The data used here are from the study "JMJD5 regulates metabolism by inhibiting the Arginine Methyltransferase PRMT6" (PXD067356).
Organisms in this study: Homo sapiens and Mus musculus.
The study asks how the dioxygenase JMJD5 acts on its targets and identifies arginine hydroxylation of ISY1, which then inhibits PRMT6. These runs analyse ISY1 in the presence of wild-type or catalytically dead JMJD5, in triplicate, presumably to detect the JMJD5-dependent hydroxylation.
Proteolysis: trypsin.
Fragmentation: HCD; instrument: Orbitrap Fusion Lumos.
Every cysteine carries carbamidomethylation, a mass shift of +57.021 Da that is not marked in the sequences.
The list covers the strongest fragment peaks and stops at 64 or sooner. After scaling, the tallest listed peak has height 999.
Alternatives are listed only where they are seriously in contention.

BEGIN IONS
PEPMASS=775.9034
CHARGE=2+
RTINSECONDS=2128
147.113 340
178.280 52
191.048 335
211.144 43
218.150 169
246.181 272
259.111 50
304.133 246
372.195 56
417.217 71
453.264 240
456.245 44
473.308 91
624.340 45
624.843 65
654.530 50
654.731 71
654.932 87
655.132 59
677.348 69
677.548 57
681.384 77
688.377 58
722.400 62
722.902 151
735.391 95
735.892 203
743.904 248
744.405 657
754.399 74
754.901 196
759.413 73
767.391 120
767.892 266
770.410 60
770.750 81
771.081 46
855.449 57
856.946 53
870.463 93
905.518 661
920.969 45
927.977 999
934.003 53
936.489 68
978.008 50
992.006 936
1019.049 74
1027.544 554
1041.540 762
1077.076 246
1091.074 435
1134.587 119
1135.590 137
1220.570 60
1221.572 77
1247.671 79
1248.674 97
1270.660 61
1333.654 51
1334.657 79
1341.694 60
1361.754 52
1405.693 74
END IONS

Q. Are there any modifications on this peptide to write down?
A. Affirmative: carbamylation on the N-terminus and oxidation on M1.

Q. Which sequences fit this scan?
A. (+43.01)-M(+15.99)IINDPRYSALAK (fairly high)

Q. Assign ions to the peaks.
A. 147.11 is y1+ | 191.05 is b1+ | 218.15 is y2+ | 304.13 is b2+ | 417.22 is b3+ | 453.26 is y8++ | 456.25 is IIND internal | 624.34 is y11++ | 624.84 is y11++ M+1 | 688.38 is PRYSAL internal | 743.90 is parent-CH4SO++ | 767.39 is parent-NH3++ | 905.52 is y8+ | 1134.59 is y10+ | 1135.59 is y10+ M+1 | 1220.57 is b10+ | 1221.57 is b10+ M+1 | 1247.67 is y11+ | 1248.67 is y11+ M+1 | 1333.65 is b11+ | 1334.66 is b11+ M+1

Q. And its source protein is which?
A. Pre-mRNA-processing factor 40 homolog A (PRPF40A, O75400, Homo sapiens), residues 421 to 433 (not unique: other genes encoding it, 1).